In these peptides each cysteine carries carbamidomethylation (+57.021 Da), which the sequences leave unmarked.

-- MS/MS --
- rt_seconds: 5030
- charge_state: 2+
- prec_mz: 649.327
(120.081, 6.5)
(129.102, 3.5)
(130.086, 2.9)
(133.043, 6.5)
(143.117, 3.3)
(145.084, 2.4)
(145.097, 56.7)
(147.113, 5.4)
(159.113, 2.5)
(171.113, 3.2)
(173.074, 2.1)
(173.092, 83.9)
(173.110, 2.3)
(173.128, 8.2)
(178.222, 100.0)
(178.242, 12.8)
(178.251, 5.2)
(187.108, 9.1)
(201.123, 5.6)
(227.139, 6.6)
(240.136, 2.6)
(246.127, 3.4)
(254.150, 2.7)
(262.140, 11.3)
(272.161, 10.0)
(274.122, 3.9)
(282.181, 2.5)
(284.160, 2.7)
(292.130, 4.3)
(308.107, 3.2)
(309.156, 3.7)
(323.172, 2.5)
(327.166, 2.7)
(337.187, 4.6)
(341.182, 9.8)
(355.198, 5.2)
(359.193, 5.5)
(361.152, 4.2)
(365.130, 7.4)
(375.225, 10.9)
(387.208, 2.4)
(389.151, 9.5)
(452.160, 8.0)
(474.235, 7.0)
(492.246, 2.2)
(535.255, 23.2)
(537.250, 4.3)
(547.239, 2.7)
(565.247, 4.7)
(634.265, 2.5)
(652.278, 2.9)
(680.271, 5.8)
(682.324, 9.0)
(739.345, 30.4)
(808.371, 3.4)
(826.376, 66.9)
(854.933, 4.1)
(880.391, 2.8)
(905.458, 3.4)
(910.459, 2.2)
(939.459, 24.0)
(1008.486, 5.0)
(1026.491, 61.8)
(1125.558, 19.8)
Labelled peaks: 173.092: b2, 826.376: y7, 1026.491: y9, 145.097: a2, 739.345: y6, 939.459: y8, 535.255: y4, 1125.558: y10, 262.140: y2, 375.225: y3, 272.161: b3, 341.182: b4-18, 389.151: CLD internal, 187.108: VS internal, 682.324: y5, 173.128: SL-28 internal, 452.160: SGFC internal, 365.130: GFC internal, 120.081: imm F, 133.043: imm C(cam), 201.123: SL internal, 359.193: b4, 147.113: y1, 1008.486: y9-18, 292.130: SGF internal, 274.122: CL internal, 129.102: y1-18, 246.127: CL-28 internal, 808.371: y7-18, 143.117: AV-28 internal, 308.107: FC internal, 171.113: AV internal, 130.086: y1-17, 254.150: b3-18, 159.113: VS-28 internal
Proposed sequence: TAVSLSGFCLDK, probability 0.99
Elemental formula: C56H92N14O19S
Calculated mass: 1296.6384 Da
Share of listed intensity explained: 72%
Bonds covered: 10 of 11
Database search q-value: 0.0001
Observed mass: 1296.639 Da

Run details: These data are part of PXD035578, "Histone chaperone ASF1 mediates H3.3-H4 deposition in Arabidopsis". The sample comes from Arabidopsis thaliana. The sample: strain: Col-0; method: IP-MS, 140 min gradient, Orbitrap. Digest: trypsin. Fragmentation method: HCD.